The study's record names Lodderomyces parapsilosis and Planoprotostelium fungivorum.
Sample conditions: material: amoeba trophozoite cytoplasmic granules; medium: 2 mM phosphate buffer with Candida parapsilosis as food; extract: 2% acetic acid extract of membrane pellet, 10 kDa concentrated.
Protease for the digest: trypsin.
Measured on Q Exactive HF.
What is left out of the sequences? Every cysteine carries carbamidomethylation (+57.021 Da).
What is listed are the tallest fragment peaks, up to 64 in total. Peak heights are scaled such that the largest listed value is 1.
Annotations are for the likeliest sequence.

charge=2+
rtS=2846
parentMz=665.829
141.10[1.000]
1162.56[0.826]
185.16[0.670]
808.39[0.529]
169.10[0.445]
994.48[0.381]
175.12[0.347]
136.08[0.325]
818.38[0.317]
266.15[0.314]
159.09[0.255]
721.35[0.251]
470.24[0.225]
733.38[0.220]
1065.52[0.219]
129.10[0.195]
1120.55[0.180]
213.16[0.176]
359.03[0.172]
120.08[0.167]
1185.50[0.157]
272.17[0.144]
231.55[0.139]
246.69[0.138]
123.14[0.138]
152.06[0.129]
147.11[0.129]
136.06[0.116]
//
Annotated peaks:
175.12  y1
721.35  y6
808.39  y7
994.48  y8
1065.52  y9
1162.56  y10
169.10  b2
266.15  b3
470.24  y4-NH3
141.10  a2
120.08  Imm-F
159.09  Imm-W
Putative peptide: APPAWSFSPQSR
Assignment confidence: very strong, 99%
Elemental formula: C61H87N17O17
Theoretical neutral mass: 1329.6466 Da
Share of listed intensity explained: 60%
Cleavages seen: 6 of 11
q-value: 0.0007
Organism: Planoprotostelium fungivorum